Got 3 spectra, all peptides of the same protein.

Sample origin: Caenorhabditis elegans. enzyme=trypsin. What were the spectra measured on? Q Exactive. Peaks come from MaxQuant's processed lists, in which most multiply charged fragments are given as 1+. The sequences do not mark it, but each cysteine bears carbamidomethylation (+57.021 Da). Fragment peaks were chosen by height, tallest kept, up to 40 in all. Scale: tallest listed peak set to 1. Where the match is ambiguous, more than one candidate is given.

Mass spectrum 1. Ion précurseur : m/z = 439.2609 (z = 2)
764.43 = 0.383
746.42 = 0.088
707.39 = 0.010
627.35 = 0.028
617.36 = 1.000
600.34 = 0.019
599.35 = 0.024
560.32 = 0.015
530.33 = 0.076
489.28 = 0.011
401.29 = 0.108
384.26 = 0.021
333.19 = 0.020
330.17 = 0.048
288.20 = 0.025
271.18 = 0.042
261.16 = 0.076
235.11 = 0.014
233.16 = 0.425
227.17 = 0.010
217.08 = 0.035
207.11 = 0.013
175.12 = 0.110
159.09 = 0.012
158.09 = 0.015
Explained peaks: 175.12 (y1 +R); 288.20 (y2 +L); 401.29 (y3 +L); 530.33 (y4 +E); 617.36 (y5 +S); 764.43 (y6 +F); 261.16 (b2 +LF); 158.09 (y1-NH3); 271.18 (y2-NH3); 384.26 (y3-NH3); 599.35 (y5-H2O); 600.34 (y5-NH3); 746.42 (y6-H2O); 233.16 (a2); 207.11 (int FS-CO); 217.08 (int SE); 227.17 (int LL); 235.11 (int FS); 330.17 (int SEL)
Leading candidate: LFSELLR, 99%

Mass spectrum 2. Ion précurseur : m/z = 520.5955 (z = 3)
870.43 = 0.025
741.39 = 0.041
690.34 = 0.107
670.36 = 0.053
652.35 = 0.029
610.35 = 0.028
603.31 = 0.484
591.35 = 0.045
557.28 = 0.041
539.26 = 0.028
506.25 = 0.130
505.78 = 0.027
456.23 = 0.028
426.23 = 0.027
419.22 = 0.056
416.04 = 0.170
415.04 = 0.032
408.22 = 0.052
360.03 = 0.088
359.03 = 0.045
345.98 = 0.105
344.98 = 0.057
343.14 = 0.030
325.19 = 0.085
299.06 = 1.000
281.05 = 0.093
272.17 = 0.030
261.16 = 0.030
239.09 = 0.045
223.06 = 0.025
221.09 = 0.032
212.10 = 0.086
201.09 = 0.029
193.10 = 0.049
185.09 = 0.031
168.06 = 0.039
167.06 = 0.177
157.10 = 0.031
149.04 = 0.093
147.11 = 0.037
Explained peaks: 147.11 (y1 +K); 261.16 (y2 +N); 419.22 (y4 +GT); 506.25 (y5 +S); 603.31 (y6 +P); 690.34 (y7 +S); 343.14 (b3 +MPN); 456.23 (b4 +I); 557.28 (b5 +T); 670.36 (b6 +L); 741.39 (b7 +A); 870.43 (b8 +E); 539.26 (b5-H2O); 652.35 (b6-H2O); 325.19 (int PNI); 426.23 (int PNIT); 610.35 (int PNITLA)
Leading candidate: MPNITLAESPSGTNK, 99%

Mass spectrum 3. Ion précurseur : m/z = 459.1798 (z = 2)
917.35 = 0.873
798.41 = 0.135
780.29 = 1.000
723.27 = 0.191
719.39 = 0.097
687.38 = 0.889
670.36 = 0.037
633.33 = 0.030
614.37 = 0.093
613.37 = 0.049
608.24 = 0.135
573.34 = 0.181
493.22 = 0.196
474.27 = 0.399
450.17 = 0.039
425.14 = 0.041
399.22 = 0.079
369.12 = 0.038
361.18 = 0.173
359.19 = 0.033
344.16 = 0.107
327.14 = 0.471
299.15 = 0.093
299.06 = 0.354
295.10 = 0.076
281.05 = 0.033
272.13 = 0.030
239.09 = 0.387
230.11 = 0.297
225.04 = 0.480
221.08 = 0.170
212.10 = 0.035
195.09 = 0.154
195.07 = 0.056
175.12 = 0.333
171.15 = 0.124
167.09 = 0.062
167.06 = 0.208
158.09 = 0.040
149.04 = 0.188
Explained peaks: 175.12 (y1 +R); 493.22 (y4 +CSA); 608.24 (y5 +D); 723.27 (y6 +D); 780.29 (y7 +G); 195.09 (b2 +HG); 425.14 (b4 +DD); 158.09 (y1-NH3); 167.09 (a2); 450.17 (prec-H2O^2); 917.35 (prec)
Leading candidate: HGDDCSAR, 99%

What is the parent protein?
Acetyl-CoA carboxylase (pod-2, H2L0M0).